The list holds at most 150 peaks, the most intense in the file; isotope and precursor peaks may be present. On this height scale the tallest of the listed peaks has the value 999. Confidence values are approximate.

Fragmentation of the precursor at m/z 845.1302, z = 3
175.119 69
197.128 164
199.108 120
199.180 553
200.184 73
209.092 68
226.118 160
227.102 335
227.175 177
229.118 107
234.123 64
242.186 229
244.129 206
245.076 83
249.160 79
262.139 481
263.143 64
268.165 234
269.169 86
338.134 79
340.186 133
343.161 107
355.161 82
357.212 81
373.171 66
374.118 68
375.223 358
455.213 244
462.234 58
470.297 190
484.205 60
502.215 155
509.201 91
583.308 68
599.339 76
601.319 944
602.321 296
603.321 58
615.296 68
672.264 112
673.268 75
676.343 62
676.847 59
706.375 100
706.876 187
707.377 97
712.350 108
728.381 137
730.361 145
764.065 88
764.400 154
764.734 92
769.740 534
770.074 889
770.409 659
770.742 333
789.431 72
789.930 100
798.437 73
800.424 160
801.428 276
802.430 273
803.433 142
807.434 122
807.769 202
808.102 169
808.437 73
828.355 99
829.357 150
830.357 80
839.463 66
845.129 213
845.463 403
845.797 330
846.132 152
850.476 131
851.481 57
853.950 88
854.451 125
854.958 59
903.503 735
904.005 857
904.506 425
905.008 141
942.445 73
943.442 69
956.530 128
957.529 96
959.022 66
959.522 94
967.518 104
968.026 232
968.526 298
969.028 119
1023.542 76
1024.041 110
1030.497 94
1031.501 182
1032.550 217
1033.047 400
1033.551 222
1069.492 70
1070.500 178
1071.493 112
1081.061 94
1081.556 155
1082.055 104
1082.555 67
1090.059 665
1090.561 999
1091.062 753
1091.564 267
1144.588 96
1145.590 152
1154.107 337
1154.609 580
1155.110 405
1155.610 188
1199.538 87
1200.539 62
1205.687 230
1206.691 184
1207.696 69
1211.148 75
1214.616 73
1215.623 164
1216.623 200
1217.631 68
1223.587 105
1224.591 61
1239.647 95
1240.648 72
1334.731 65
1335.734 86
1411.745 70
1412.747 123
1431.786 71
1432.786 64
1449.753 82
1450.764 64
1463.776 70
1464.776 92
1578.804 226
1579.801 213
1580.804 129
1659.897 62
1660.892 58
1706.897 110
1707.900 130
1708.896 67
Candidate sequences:
1) ILKDEEPITVRPADLIEPELDK	firm
Elemental formula: C113H189N27O38
Monoisotopic mass: 2532.3687 Da
Matched intensity: 67%
Cleavages seen: 13 of 21
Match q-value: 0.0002
Protein match: Conserved carboxylase region (Cthe_0701, A3DDA7)
Organism: Acetivibrio thermocellus
Residues whose order the peaks leave open: P7-I8, T9-R11, P12-D14, P18-E19, D21-K22
Assignments: 1090.561: y19++ 13C, 601.319: y5+, 770.074: y20+++ 13C, 904.005: y16++ 13C, 1091.062: y19++ 13C2, 903.503: y16++, 1090.059: y19++, 770.409: y20+++ 13C2, 1154.609: y20++ 13C, 199.180: a2+, 769.740: y20+++, 262.139: y2+, 904.506: y16++ 13C2, 1155.110: y20++ 13C2, 845.463: precursor+++ 13C, 1033.047: y18++ 13C, 375.223: y3+, 1154.107: y20++, 770.742: y20+++ 13C3, 845.797: precursor+++ 13C2, 968.526: y17++ 13C, 602.321: y5+ 13C, 1091.564: y19++ 13C3, 455.213: int PELD, 968.026: y17++, 1033.551: y18++ 13C2, 1032.550: y18++, 845.129: precursor+++, 244.129: y2-H2O+, 807.769: y21+++ 13C, 470.297: b4+, 1155.610: y20++ 13C3, 227.175: b2+, 808.102: y21+++ 13C2, 1081.556: y19-NH3++, 502.215: int KDEE, 1145.590: y20-NH3++, 846.132: precursor+++ 13C3, 730.361: y6+, 905.008: y16++ 13C3, 728.381: b6+, 340.186: int EPI, 956.530: y8+, 807.434: y21+++, 969.028: y17++ 13C2, 1024.041: y18-NH3++, 712.350: y6-H2O+, 1082.055: y19-NH3++ 13C, 789.930: b14++ 13C, 957.529: y8+ 13C, 1239.647: y11+, 959.522: y17-H2O++ 13C, 1081.061: y19-H2O++, 355.161: int KDE-H2O, 357.212: y3-H2O+, 599.339: b5+, 1023.542: y18-H2O++, 798.437: y14++, 200.184: a2+ 13C, 808.437: y21+++ 13C3, 1240.648: y11+ 13C, 789.431: b14++, 374.118: int DEE, 583.308: y5-H2O+, 1082.555: y19-NH3++ 13C2, 373.171: int KDE, 959.022: y17-H2O++, 263.143: y2+ 13C, 603.321: y5+ 13C2

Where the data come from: Sample conditions: organism: SEM1b microbial consortium (Ruminiclostridium thermocellum, Coprothermobacter proteolyticus, Methanothermobacter thermautotrophicus and others); material: cells from culture; medium: spruce cellulose medium; time: 13 h. The protease here was trypsin. Mass spectrometer: Q Exactive. Fragmentation method: HCD.